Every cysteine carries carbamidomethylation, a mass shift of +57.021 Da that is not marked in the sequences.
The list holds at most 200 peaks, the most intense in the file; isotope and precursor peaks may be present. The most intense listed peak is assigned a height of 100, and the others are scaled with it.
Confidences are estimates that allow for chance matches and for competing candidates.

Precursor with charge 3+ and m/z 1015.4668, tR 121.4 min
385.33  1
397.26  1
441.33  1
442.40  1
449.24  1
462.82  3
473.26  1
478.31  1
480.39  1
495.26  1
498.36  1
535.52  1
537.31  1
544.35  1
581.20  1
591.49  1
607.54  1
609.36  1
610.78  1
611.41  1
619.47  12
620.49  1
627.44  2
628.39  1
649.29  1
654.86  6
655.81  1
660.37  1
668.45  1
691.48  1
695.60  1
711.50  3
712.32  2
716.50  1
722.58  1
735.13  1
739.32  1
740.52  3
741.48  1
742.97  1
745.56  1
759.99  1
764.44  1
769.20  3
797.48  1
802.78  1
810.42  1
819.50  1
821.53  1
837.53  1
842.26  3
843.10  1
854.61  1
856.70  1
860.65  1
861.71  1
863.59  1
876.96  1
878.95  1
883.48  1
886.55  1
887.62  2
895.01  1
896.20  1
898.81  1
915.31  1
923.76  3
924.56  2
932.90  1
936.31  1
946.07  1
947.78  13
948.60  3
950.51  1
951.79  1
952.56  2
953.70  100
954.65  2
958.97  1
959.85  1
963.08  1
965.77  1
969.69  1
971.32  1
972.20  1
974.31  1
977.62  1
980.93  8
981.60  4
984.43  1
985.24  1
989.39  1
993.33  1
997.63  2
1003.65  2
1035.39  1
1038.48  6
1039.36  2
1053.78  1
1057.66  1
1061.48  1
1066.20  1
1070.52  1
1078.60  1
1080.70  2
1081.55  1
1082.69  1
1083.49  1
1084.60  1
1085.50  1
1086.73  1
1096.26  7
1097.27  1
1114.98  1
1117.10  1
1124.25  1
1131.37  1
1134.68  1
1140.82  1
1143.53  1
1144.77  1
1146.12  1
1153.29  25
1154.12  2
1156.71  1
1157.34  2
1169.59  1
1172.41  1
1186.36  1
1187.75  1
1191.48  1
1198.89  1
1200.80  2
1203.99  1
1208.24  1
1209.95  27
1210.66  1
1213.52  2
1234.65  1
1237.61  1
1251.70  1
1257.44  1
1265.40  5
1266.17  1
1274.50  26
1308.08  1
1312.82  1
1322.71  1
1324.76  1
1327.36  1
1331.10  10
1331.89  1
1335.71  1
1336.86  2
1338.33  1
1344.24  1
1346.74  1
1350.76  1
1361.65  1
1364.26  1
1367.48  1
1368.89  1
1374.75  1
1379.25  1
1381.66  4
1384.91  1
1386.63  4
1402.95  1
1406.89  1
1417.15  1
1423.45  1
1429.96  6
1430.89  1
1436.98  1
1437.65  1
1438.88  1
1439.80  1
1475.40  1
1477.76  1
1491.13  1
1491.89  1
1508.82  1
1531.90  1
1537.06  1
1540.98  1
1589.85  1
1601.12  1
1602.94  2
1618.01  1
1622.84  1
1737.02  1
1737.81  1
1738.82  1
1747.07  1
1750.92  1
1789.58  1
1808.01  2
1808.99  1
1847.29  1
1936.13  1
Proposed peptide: GEPTLELNDDGGYFDLAPTDLGENCR[Label:13C(6)15N(4)]R[Label:13C(6)15N(4)] (99%)
Modifications: a heavy SILAC label on R26 and a heavy SILAC label on R27
Monoisotopic mass: 3043.3732 Da
Error: +1.8 ppm
Intensity explained: 63%
Explained peaks:
m/z 953.70: y25³⁺
m/z 1209.95: y21²⁺
m/z 1274.50: y22²⁺
m/z 1153.29: y20²⁺
m/z 947.78: y25-H2O³⁺ or y25-NH3³⁺
m/z 619.47: y10²⁺
m/z 1331.10: y23²⁺
m/z 980.93: y17²⁺
m/z 1096.26: y19²⁺
m/z 654.86: y11²⁺
m/z 1038.48: y18²⁺
m/z 1429.96: y25²⁺
m/z 711.50: y12²⁺
m/z 842.26: y14²⁺
m/z 740.52: b7
m/z 462.82: y7²⁺
m/z 923.76: y15²⁺
m/z 1003.65: b19²⁺
m/z 741.48: b7 13C

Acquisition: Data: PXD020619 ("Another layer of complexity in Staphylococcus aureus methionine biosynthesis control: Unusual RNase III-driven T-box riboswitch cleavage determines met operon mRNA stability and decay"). The sample derives from Staphylococcus aureus subsp. aureus str. Newman. Digestion protease: trypsin. Method used for fragmentation: CID. The fragment scans are low resolution (about ±0.5 m/z).